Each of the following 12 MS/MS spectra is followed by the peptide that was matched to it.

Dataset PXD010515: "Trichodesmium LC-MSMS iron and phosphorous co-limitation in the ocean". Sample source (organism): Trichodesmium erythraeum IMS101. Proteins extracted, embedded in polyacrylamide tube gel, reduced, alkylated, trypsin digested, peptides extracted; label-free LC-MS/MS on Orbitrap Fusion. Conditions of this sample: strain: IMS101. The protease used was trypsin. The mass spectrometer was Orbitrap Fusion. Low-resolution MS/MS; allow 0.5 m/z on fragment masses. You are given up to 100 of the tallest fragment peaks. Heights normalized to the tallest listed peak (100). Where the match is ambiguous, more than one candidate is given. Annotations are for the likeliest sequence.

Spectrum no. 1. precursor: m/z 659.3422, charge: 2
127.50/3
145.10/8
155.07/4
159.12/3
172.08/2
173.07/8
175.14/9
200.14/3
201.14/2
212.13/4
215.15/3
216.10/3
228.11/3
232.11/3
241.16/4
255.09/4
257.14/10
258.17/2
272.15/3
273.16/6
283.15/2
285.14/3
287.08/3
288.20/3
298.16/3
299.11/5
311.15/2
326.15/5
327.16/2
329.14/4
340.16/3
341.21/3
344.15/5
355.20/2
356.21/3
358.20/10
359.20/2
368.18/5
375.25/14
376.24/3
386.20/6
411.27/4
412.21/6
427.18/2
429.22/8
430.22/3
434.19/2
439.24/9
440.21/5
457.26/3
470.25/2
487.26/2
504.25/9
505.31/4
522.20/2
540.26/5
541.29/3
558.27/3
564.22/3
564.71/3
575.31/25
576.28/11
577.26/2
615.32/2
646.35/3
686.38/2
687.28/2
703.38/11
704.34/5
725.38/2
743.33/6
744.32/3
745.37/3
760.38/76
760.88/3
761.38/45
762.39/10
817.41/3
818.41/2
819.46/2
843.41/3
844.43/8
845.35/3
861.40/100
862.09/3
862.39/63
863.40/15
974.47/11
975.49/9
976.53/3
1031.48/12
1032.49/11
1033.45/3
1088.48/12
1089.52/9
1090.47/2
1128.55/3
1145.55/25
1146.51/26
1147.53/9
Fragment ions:
175.14,y1
288.20,y2
375.25,y3
504.25,y4
575.31,y5
703.38,y6
760.38,y7
861.40,y8
974.47,y9
1031.48,y10
1088.48,y11
1145.55,y12
173.07,b2
287.08,b4
344.15,b5
457.26,b6
615.32,b8
358.20,y3-NH3
487.26,y4-NH3
843.41,y8-H2O
844.43,y8-NH3
1128.55,y12-NH3
155.07,b2-H2O
212.13,b3-H2O
326.15,b5-H2O
439.24,b6-H2O
540.26,b7-H2O
725.38,b9-H2O
145.10,a2
429.22,a6
359.20,y3-NH3 iso1
376.24,y3 iso1
576.28,y5 iso1
704.34,y6 iso1
845.35,y8-NH3 iso1
1089.52,y11 iso1
Call: ATGGGLTGQAESIR [high]

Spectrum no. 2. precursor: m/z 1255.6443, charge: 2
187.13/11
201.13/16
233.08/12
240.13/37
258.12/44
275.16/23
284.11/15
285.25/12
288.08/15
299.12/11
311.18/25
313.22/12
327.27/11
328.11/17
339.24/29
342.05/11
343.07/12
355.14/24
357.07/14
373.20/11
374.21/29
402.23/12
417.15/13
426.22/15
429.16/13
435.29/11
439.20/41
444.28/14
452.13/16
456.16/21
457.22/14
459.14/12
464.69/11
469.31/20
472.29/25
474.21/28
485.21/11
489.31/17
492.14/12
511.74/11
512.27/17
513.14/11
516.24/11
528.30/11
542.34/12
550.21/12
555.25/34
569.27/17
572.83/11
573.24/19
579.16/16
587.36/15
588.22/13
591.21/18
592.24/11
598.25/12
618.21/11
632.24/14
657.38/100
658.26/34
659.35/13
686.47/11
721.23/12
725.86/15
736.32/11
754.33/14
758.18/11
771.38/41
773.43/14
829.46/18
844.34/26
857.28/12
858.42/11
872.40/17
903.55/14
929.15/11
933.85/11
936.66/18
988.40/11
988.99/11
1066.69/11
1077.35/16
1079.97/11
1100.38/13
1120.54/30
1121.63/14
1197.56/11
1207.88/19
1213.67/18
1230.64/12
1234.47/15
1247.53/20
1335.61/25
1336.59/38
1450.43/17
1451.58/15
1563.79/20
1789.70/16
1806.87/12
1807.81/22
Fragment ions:
275.16,y2
374.21,y3
489.31,y4
657.38,y6
771.38,y7
872.40,y8
1120.54,y10
1335.61,y12
725.86,y13²⁺
1563.79,y14
1806.87,y17
258.12,b3
357.07,b4
444.28,b5
591.21,b6
754.33,y7-NH3
1230.64,y11-H2O
240.13,b3-H2O
339.24,b4-H2O
426.22,b5-H2O
573.24,b6-H2O
658.26,y6 iso1
1121.63,y10 iso1
Call: GVTVSFLGGELDSQTFTNPADVKK [high]

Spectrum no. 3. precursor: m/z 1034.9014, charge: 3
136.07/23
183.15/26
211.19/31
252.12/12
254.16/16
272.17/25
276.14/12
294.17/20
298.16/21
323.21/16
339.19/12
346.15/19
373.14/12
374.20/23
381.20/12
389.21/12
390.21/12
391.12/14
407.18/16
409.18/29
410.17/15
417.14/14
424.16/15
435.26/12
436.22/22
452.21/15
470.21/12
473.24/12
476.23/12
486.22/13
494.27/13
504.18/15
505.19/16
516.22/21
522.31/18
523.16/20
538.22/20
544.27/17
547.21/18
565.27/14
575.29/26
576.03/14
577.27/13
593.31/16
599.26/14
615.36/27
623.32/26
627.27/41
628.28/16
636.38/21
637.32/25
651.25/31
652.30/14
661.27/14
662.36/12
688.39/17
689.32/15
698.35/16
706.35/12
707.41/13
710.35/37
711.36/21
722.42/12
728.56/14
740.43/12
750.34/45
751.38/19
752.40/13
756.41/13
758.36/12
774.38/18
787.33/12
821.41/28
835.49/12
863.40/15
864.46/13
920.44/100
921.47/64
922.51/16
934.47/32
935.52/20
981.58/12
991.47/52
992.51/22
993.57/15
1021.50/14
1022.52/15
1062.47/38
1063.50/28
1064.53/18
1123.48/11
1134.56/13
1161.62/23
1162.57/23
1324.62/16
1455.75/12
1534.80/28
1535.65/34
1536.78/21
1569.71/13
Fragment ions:
294.17,y2
409.18,y3
522.31,y4
623.32,y5
710.35,y6
920.44,y8
991.47,y9
1062.47,y10
1161.62,y11
1534.80,y14
272.17,b3
435.26,b4
706.35,b7
1455.75,b14
728.56,b14²⁺
1021.50,b19²⁺
276.14,y2-H2O
391.12,y3-H2O
254.16,b3-H2O
417.14,b4-H2O
407.18,a4
504.18,b5-H2O or y4-H2O
505.19,y4-NH3 or b5-NH3
1324.62,y12 or b13-NH3
136.07,immonium Y
711.36,y6 iso1
921.47,y8 iso1
992.51,y9 iso1
1063.50,y10 iso1
Call: IGTYSLAIVSQAHNIPLYVAAPLSTIDFK [fairly high]

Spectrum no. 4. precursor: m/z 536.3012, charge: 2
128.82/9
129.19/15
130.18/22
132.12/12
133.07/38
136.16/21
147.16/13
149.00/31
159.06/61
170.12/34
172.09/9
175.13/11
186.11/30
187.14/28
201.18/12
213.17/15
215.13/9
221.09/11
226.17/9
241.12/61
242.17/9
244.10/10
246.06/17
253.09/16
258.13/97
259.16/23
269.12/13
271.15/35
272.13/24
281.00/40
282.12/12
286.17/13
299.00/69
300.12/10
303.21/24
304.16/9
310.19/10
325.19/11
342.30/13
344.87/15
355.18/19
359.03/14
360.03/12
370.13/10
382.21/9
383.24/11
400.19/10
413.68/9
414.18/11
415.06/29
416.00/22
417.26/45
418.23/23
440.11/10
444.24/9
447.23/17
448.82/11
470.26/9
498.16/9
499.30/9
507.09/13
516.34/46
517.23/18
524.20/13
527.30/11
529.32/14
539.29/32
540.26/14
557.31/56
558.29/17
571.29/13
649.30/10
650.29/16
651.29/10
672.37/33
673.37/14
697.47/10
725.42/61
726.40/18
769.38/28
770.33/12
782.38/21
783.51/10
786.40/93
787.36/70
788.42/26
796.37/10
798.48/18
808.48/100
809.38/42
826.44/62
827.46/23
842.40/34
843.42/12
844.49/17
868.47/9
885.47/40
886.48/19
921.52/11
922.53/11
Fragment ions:
147.16,y1
303.21,y3
417.26,y4
516.34,y5
672.37,y7
786.40,y8
885.47,y9
286.17,b2
400.19,b3
769.38,b7
826.44,b8
499.30,y5-NH3
868.47,y9-NH3
382.21,b3-H2O
383.24,b3-NH3
440.11,b4-NH3
258.13,a2
527.30,prec-H2O²⁺
517.23,y5 iso1
673.37,y7 iso1
770.33,b7 iso1
827.46,b8 iso1
886.48,y9 iso1
Call: WVNGVVNGVK [high]

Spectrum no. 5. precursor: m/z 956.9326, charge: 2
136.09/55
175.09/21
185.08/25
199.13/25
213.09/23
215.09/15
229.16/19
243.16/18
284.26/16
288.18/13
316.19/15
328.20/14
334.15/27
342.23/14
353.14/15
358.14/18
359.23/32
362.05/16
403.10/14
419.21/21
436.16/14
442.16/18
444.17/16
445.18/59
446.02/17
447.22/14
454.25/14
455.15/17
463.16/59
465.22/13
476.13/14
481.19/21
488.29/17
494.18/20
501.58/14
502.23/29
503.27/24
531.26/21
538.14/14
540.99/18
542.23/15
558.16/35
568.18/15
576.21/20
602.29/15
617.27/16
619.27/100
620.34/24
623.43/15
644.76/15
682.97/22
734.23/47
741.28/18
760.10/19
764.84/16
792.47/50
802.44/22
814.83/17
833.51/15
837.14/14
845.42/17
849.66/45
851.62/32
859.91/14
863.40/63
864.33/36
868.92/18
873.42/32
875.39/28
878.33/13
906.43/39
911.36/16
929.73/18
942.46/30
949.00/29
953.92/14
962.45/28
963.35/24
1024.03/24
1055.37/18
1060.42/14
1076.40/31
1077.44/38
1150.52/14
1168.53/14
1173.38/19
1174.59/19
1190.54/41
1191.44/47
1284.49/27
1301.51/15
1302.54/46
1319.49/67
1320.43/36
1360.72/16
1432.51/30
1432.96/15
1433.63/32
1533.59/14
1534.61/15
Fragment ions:
175.09,y1
288.18,y2
359.23,y3
488.29,y4
619.27,y5
734.23,y6
863.40,y7
962.45,y8
1076.40,y9
1190.54,y10
1319.49,y11
1432.51,y12
1533.59,y13
481.19,b4
837.14,b7
342.23,y3-NH3
602.29,y5-NH3
1301.51,y11-H2O
199.13,b2-H2O
362.05,b3-H2O
463.16,b4-H2O
576.21,b5-H2O
136.09,immonium Y
620.34,y5 iso1
864.33,y7 iso1
1320.43,y11 iso1
1534.61,y13 iso1
Call: ESYTLENNVEDMEALR [high]

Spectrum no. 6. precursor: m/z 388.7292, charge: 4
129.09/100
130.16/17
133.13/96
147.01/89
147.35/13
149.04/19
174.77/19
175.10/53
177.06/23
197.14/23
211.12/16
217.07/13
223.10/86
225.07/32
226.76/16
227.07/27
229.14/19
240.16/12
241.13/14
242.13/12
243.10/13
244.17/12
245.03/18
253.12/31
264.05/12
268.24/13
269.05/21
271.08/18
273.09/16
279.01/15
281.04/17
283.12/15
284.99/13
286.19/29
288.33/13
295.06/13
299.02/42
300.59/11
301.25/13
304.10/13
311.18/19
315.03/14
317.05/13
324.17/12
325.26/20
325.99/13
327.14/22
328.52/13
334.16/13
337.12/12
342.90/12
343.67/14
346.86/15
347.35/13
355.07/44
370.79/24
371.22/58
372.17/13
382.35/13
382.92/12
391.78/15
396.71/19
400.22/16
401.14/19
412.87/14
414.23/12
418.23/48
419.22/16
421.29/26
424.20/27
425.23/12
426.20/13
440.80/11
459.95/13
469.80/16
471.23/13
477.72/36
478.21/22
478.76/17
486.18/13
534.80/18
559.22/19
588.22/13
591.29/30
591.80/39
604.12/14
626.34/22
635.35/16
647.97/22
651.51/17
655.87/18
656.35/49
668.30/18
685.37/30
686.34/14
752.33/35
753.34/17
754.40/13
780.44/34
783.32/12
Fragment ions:
175.10,y1
304.10,y2
418.23,y3
588.22,y5
685.37,y6
421.29,y7²⁺
477.72,y8²⁺
591.80,y11²⁺
656.35,y12²⁺
371.22,b3
400.22,y3-H2O or a4
372.17,b3 iso1
419.22,y3 iso1
686.34,y6 iso1
Call: LKEGGLIRPGINER [high]

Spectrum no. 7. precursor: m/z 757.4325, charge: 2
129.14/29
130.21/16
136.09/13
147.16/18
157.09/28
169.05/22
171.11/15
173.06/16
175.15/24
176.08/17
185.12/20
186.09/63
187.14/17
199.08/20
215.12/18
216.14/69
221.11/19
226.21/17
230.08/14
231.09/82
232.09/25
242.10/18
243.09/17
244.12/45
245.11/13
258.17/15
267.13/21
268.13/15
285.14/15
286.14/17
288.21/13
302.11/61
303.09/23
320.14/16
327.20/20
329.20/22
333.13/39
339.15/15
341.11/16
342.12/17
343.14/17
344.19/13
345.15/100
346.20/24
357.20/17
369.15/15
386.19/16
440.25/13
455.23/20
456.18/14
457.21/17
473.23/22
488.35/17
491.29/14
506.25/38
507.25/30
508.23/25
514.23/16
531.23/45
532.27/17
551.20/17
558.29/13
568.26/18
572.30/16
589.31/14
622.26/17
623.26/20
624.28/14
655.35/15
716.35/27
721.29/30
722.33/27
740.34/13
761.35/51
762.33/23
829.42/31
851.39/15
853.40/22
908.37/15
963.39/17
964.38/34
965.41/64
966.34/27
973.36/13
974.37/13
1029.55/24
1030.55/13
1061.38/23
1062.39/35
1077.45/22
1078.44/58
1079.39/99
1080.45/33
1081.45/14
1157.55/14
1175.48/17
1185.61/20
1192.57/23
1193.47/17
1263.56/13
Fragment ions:
147.16,y1
244.12,y2
357.20,y3
716.35,y8
829.42,y9
1029.55,y11
1185.61,y13
216.14,b2
329.20,b3
386.19,b4
1157.55,b13
129.14,y1-H2O
226.21,y2-H2O
339.15,y3-H2O
199.08,b2-NH3
369.15,b4-NH3
457.21,a5
572.30,b6 or y6
1030.55,y11 iso1
Call: TNIGVSIIGSGSAIPK [fairly high]

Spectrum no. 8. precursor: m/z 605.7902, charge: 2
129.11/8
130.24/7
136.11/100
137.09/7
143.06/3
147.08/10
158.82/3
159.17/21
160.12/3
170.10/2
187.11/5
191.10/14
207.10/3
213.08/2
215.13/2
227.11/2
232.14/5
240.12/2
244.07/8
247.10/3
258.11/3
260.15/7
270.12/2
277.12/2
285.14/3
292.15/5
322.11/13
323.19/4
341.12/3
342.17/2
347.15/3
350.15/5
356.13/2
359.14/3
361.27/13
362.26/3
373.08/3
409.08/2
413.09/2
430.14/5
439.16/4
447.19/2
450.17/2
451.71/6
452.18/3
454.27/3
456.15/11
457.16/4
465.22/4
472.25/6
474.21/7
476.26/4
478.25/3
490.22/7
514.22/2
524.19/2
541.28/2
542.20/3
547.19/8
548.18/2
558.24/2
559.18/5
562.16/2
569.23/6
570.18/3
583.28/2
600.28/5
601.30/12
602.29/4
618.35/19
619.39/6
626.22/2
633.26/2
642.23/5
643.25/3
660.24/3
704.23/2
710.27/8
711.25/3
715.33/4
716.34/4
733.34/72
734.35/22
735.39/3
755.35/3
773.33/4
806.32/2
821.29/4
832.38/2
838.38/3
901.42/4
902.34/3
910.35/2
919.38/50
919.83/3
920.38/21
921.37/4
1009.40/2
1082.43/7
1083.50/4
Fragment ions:
147.08,y1
260.15,y2
361.27,y3
490.22,y4
618.35,y5
733.34,y6
919.38,y7
1082.43,y8
292.15,b3
478.25,b4
472.25,y4-H2O
600.28,y5-H2O
601.30,y5-NH3
715.33,y6-H2O
716.34,y6-NH3
901.42,y7-H2O
704.23,b6-NH3
832.38,b7-H2O
450.17,a4
136.11,immonium Y
159.17,immonium W
362.26,y3 iso1
602.29,y5-NH3 iso1
619.39,y5 iso1
734.35,y6 iso1
1083.50,y8 iso1
Call: GAYWDQETIK [high]

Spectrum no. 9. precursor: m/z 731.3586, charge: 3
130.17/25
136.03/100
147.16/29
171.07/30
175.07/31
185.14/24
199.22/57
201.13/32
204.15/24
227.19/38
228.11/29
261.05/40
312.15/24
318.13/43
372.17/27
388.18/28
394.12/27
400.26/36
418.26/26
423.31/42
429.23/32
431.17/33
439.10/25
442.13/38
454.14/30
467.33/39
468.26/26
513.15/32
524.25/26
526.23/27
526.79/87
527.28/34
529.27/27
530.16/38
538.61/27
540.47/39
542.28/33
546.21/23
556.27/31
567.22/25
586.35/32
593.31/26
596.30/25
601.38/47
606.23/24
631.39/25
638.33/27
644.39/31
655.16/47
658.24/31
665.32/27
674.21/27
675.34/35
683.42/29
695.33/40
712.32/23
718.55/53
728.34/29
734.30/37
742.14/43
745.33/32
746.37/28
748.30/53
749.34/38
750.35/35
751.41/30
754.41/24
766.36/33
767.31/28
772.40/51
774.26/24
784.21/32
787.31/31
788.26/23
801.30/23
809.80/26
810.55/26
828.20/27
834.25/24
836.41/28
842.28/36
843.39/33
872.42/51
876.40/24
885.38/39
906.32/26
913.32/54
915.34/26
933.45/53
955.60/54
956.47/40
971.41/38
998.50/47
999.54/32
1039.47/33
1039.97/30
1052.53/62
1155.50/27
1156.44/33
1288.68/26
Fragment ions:
147.16,y1
423.31,y3
586.35,y4
772.40,y6
1155.50,y9
1039.97,y18²⁺
261.05,b2
431.17,b4
695.33,b6
766.36,b7
885.38,b16²⁺
130.17,y1-NH3
754.41,y6-H2O
876.40,b16-H2O²⁺
136.03,immonium Y
Call: IM[Oxidation]IGTYALSAGYYDAYYLK [high]

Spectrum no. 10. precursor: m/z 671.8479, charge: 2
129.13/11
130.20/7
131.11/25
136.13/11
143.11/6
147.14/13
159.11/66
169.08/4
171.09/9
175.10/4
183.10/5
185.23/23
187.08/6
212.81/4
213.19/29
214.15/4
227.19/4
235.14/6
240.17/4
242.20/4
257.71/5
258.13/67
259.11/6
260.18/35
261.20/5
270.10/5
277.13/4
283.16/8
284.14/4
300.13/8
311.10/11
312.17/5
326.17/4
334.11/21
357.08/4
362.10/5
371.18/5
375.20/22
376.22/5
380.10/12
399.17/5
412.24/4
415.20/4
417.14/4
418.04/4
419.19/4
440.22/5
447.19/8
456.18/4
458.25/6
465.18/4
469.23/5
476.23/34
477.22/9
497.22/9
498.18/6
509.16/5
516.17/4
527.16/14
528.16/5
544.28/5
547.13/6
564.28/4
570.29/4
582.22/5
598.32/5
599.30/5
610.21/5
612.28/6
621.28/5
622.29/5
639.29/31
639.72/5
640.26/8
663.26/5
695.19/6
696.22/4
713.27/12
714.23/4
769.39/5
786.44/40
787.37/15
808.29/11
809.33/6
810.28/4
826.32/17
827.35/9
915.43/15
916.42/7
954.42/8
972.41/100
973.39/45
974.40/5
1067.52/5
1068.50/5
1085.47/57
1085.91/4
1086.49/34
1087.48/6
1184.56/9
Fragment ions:
147.14,y1
260.18,y2
375.20,y3
476.23,y4
639.29,y5
786.44,y6
915.43,y7
972.41,y8
1085.47,y9
1184.56,y10
159.11,b2
258.13,b3
371.18,b4
129.13,y1-H2O
242.20,y2-H2O
621.28,y5-H2O
769.39,y6-NH3
954.42,y8-H2O
1067.52,y9-H2O
240.17,b3-H2O
131.11,a2
136.13,immonium Y
376.22,y3 iso1
477.22,y4 iso1
787.37,y6 iso1
916.42,y7 iso1
973.39,y8 iso1
Call: SAVLGEFYTDLK [high]

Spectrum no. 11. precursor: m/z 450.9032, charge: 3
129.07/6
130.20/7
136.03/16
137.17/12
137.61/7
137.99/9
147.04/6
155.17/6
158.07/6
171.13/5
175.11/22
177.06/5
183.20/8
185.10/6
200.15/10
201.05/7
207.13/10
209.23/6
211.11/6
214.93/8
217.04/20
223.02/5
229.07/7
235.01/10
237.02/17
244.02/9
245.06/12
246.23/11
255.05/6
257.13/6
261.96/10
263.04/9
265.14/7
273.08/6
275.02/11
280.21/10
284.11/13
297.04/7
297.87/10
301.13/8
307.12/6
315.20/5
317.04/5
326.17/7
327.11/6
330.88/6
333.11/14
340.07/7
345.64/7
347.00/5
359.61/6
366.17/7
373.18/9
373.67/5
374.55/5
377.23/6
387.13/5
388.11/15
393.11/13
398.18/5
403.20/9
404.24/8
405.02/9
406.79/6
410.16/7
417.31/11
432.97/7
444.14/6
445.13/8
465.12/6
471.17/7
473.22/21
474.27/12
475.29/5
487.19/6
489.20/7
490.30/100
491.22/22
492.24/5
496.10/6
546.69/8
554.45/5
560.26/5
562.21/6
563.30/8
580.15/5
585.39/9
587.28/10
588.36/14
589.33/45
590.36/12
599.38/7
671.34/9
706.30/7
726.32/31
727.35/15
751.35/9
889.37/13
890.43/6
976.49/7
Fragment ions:
175.11,y1
393.11,y3
490.30,y4
589.33,y5
726.32,y6
889.37,y7
976.49,y8
261.96,b2
473.22,y4-NH3
244.02,b2-H2O
245.06,b2-NH3
136.03,immonium Y
491.22,y4 iso1
590.36,y5 iso1
727.35,y6 iso1
890.43,y7 iso1
Call: FNLSYHVPFAR [high]

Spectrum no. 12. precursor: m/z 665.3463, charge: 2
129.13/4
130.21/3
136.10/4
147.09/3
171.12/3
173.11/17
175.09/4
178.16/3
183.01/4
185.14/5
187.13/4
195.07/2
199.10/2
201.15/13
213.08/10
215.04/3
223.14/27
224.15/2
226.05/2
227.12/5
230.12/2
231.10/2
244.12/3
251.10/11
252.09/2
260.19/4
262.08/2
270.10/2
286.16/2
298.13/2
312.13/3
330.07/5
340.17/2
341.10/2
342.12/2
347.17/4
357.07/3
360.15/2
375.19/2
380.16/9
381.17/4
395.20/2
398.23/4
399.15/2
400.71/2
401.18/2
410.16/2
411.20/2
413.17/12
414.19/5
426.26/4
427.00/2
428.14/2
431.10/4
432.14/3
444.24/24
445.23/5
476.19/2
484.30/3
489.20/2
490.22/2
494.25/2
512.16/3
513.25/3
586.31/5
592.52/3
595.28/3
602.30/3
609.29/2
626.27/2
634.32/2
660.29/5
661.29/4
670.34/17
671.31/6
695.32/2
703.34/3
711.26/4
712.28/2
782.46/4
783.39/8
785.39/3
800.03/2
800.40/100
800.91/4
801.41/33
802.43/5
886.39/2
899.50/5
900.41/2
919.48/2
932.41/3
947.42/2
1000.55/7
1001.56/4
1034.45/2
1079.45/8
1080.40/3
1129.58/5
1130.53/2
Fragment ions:
147.09,y1
260.19,y2
347.17,y3
444.24,y4
670.34,y6
785.39,y7
932.41,y8
1079.45,y9
251.10,b2
398.23,b3
660.29,b5
886.39,b7
426.26,y4-H2O
380.16,b3-H2O
223.14,a2
445.23,y4 iso1
671.31,y6 iso1
1080.40,y9 iso1
Call: HIFFDPEPSIK [high]